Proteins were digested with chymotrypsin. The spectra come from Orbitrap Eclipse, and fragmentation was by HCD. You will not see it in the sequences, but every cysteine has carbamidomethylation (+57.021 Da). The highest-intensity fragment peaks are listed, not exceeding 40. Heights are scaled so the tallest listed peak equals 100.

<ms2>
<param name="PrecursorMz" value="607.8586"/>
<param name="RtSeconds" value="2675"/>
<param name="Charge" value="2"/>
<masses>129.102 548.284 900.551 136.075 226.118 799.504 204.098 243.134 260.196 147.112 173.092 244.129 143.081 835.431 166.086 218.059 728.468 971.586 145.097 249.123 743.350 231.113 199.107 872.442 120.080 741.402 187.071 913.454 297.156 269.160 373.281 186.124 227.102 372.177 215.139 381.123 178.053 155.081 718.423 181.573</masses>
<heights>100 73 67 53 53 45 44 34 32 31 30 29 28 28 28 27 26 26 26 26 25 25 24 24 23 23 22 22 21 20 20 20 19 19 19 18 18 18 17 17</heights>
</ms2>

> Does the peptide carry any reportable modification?
Negative.

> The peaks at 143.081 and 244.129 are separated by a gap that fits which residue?
The interval measures 101.048 and matches threonine (T), residue mass 101.048.

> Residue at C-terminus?
That is lysine (K).

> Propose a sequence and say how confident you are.
AATATANQIILK (prob. 99%)

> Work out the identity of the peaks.
129.102 y1-H2O, 143.081 b2, 147.112 y1, 226.118 b3-H2O, 244.129 b3, 260.196 y2, 297.156 b4-H2O, 373.281 y3, 728.468 y6, 799.504 y7, 900.551 y8, 971.586 y9

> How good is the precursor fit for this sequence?
We calculate m/z 607.8588, so the error is -0.3 ppm.

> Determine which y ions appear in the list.
y1, y2, y3, y6, y7, y8 and y9.

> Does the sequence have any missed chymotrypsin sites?
Number missed: 1, directly after L11.